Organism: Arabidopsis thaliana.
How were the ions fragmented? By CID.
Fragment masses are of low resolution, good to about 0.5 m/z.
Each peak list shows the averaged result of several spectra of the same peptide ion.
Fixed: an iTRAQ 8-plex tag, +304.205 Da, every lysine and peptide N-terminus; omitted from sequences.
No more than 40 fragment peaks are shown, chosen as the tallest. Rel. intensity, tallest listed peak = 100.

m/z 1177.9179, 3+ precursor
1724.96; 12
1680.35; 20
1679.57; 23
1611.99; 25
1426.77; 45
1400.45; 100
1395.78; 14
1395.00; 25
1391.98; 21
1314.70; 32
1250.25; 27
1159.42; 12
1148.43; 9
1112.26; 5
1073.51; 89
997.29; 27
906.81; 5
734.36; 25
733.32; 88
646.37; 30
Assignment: TFSTEDEAIQLANDSQYGLAGAVLSNDLER
Est. probability: 0.90
Mods: only the fixed ones
Formula: C144[13C]7H239N40[15N]O56
Calculated monoisotopic mass: 3530.7320 Da
Share of listed intensity explained: 74%
Bonds covered: 8 of 29
Organism: Arabidopsis thaliana
Order taken from the database: T1-Q10, A12-N13, D14-Y17, G18-A20, G21-L24, N26-E29
Explained peaks:
646.37	y5
733.32	y6
1073.51	y10
1314.70	y13
997.29	y19++
1426.77	b10
1724.96	b13
1400.45	b24++
1679.57	b29++
734.36	y6 isotope